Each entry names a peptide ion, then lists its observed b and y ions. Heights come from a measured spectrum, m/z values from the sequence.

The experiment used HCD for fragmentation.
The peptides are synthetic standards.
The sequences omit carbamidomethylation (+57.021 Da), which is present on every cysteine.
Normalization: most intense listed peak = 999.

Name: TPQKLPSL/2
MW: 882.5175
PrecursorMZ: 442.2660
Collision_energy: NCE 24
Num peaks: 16
132.102 60 y1
199.108 90 b2
219.134 40 y2
316.187 160 y3
333.203 40 b6²⁺
343.216 60 y6²⁺
376.719 100 b7²⁺
391.742 999 y7²⁺
429.271 30 y4
455.261 30 b4
557.366 70 y5
568.345 130 b5
665.398 20 b6
685.424 150 y6
752.430 50 b7
782.477 50 y7

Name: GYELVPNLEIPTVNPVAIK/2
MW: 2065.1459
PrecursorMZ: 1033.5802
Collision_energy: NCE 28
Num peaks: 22
221.092 130 b2
260.197 10 y2
331.234 10 y3
350.135 380 b3
463.219 629 b4
527.355 80 y5
562.287 370 b5
641.398 80 y6
659.340 30 b6
740.466 10 y7
752.940 380 y14²⁺
802.475 70 y15²⁺
886.467 30 b8
938.567 589 y9
1015.509 40 b9
1051.651 140 y10
1128.594 40 b10
1180.694 120 y11
1293.778 30 y12
1407.821 10 y13
1504.873 999 y14
1603.942 10 y15

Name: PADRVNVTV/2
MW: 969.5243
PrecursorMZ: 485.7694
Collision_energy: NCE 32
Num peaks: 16
118.086 220 y1
169.097 60 b2
219.134 529 y2
270.150 40 b5²⁺
284.124 30 b3
327.172 999 b6²⁺
376.706 390 b7²⁺
427.230 140 b8²⁺
440.225 100 b4
539.294 70 b5
653.337 999 b6
687.415 30 y6
752.405 749 b7
802.442 180 y7
853.453 170 b8
873.479 370 y8

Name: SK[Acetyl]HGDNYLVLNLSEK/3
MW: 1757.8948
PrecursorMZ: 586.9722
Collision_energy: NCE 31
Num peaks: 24
147.113 60 y1
258.145 60 b2
276.155 60 y2
341.151 40 b6²⁺
352.203 20 y6²⁺
363.187 260 y3
395.204 50 b3
401.737 10 y7²⁺
422.683 220 b7²⁺
452.225 20 b4
458.279 20 y8²⁺
476.271 170 y4
479.225 90 b8²⁺
528.759 20 b9²⁺
567.252 70 b5
590.314 440 y5
681.295 340 b6
703.398 889 y6
751.386 10 y13²⁺
802.467 999 y7
844.358 939 b7
915.551 200 y8
957.442 320 b8
1056.511 100 b9

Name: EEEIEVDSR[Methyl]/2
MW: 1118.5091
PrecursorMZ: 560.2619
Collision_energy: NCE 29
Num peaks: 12
189.135 80 y1
259.092 160 b2
276.167 440 y2
366.698 30 y6²⁺
388.135 160 b3
391.194 330 y3
490.262 410 y4
501.219 20 b4
619.305 999 y5
732.389 370 y6
861.431 340 y7
990.474 10 y8

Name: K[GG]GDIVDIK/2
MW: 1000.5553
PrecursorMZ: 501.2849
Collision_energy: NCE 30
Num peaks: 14
147.113 609 y1
260.197 999 y2
300.167 100 b2
314.177 30 b5²⁺
375.224 130 y3
415.194 190 b3
474.292 100 y4
528.278 160 b4
587.376 100 y5
627.346 150 b5
702.403 100 y6
742.373 769 b6
759.425 689 y7
855.457 110 b7

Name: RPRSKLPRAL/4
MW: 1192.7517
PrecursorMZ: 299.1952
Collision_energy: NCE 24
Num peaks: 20
132.102 30 y1
203.139 20 y2
205.635 30 b3²⁺
209.135 50 b5³⁺
228.650 140 y4²⁺
246.829 170 b6³⁺
249.151 30 b4²⁺
254.161 70 b2
279.180 20 b7³⁺
285.192 10 y5²⁺
313.198 719 b5²⁺
314.207 40 y8³⁺
331.214 150 b8³⁺
346.557 10 y9³⁺
354.893 30 b9³⁺
359.240 140 y3
369.740 60 b6²⁺
456.293 999 y4
519.333 50 y9²⁺
569.377 20 y5

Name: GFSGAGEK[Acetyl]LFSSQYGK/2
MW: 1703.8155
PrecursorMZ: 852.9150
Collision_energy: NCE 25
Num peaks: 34
147.113 70 y1
204.134 370 y2
205.097 130 b2
292.129 90 b3
349.151 50 b4
367.198 330 y3
420.188 240 b5
477.209 50 b6
495.256 130 y4
550.293 20 y9²⁺
582.288 320 y5
606.252 110 b7
614.814 20 y10²⁺
643.325 80 y11²⁺
669.320 749 y6
678.843 100 y12²⁺
707.354 330 y13²⁺
750.870 599 y14²⁺
776.357 200 b8
816.389 999 y7
824.404 40 y15²⁺
889.441 260 b9
929.473 679 y8
1036.510 160 b10
1099.578 529 y9
1123.542 70 b11
1210.574 60 b12
1228.621 200 y10
1285.642 869 y11
1338.632 50 b13
1356.679 140 y12
1413.701 140 y13
1500.733 100 y14
1501.696 110 b14

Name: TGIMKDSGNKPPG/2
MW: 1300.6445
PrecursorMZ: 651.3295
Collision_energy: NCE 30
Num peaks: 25
159.076 20 b2
173.092 130 y2
270.145 999 y3
272.160 170 b3
398.240 30 y4
403.201 30 b4
450.233 30 y9²⁺
515.753 80 y10²⁺
516.761 10 b10²⁺
531.296 20 b5
565.287 240 b11²⁺
569.304 10 y6
572.295 30 y11²⁺
600.806 20 y12²⁺
613.814 20 b12²⁺
646.323 70 b6
656.336 40 y7
733.355 30 b7
771.363 70 y8
790.376 20 b8
899.458 60 y9
904.419 60 b9
1030.499 40 y10
1032.514 310 b10
1129.567 10 b11